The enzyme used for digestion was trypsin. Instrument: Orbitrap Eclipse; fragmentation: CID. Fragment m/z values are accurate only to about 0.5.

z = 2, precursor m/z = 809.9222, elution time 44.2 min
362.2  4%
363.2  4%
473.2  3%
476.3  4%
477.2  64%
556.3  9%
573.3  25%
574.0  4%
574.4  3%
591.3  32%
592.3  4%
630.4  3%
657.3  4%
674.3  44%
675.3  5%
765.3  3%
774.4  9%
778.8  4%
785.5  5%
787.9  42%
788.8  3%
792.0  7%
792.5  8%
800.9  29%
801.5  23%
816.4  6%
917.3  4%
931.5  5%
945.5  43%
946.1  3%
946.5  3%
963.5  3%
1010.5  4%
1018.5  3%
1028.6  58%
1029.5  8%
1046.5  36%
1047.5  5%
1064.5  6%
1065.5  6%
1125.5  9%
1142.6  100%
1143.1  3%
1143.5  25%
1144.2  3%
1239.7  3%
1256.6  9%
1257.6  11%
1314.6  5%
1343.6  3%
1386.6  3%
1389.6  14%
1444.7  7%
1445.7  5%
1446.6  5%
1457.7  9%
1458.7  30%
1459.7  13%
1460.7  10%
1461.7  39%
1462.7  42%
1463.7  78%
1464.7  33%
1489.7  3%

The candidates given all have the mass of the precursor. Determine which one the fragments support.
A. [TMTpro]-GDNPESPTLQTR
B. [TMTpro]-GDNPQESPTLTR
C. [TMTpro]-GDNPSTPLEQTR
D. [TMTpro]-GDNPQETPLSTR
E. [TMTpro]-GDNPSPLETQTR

D, that is, [TMTpro]-GDNPQETPLSTR. The matched b and y ions number 9 for A, 12 for B, 9 for C, 18 for D and 9 for E.

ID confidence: 99%
Fragment annotation: 363.2 (y3) | 476.3 (y4) | 674.3 (y6) | 931.5 (y8) | 1028.6 (y9) | 1142.6 (y10) | 1257.6 (y11) | 362.2 (b1) | 477.2 (b2) | 591.3 (b3) | 816.4 (b5) | 945.5 (b6) | 1046.5 (b7) | 1143.5 (b8) | 1256.6 (b9) | 1343.6 (b10) | 1444.7 (b11) | 556.3 (y5-NH3) | 657.3 (y6-NH3) | 785.5 (y7-H2O) | 1010.5 (y9-H2O) | 1018.5 (a7) | 573.3 (y5 or b3-H2O) | 1125.5 (b8-H2O or y10-NH3) | 800.9 (precursor-H2O++) | 592.3 (b3 13C) | 675.3 (y6 13C) | 1029.5 (y9 13C) | 1047.5 (b7 13C) | 1445.7 (b11 13C)